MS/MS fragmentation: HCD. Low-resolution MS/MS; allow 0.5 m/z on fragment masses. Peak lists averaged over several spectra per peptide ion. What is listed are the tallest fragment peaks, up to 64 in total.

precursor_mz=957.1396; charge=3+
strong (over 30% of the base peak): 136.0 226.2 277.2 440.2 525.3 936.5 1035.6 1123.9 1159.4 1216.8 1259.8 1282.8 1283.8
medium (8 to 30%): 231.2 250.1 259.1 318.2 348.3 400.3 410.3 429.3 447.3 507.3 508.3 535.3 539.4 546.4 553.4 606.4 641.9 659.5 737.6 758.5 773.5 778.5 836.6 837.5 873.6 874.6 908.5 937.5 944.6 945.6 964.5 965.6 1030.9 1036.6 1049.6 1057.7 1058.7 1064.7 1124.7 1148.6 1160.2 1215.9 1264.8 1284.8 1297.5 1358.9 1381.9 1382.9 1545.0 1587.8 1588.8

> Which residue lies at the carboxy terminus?
Lysine, i.e. K.

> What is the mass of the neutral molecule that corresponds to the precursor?
Subtract 1.00728 from the m/z and multiply the result by 3: 2868.397 Da.

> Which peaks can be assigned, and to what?
318.2  y3 +GNK
447.3  y4 +E
546.4  y5 +V
659.5  y6 +I
758.5  y7 +V
873.6  y8 +D
944.6  y9 +A
1057.7  y10 +L
1282.8  y12 +PQ
641.9  y12++
1381.9  y13 +V
1545.0  y14 +Y
1030.9  y19++
1123.9  y21++ +GE
1159.4  y22++ +A
1215.9  y23++ +I
1297.5  y24++ +Y
277.2  b2 +EF
440.2  b3 +Y
553.4  b4 +I
1587.8  b14
429.3  y4-H2O
1264.8  y12-H2O
259.1  b2-H2O
535.3  b4-H2O
606.4  b5-H2O
525.3  a4
136.0  immonium Y
874.6  y8 13C
945.6  y9 13C
1058.7  y10 13C
1283.8  y12 13C
1382.9  y13 13C
1588.8  b14 13C

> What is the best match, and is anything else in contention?
EFYIAGESYAGHYVPQLADVIVEGNK
Conf.: 99%

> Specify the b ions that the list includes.
b2, b3, b4 and b14.